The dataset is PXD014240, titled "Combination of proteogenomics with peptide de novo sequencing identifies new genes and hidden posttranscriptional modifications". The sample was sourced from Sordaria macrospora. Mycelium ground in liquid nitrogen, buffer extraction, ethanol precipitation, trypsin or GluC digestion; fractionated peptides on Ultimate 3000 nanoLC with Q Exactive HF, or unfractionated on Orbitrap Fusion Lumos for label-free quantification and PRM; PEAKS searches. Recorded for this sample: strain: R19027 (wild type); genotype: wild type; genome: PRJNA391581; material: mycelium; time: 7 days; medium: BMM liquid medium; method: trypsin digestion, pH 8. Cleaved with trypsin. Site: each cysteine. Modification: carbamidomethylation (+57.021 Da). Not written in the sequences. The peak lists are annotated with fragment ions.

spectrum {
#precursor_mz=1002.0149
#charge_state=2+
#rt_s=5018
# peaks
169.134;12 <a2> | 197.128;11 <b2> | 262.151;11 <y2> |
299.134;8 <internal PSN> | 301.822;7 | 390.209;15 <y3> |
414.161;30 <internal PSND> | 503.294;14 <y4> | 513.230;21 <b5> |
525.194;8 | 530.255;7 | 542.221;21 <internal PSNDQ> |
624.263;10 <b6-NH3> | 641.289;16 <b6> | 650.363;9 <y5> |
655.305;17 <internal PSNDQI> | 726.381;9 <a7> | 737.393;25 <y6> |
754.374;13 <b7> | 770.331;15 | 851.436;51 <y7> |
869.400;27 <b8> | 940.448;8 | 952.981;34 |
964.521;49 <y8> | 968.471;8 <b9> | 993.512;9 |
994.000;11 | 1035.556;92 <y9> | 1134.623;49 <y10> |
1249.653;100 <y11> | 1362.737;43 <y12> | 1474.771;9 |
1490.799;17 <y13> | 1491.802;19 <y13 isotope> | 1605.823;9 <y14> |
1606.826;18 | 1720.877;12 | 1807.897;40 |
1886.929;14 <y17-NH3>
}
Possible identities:
* VPSNDQIDVALNSFLQSR: confident
Modifications: none | Calculated monoisotopic mass: 2002.0120 Da | Bonds covered: 14 of 17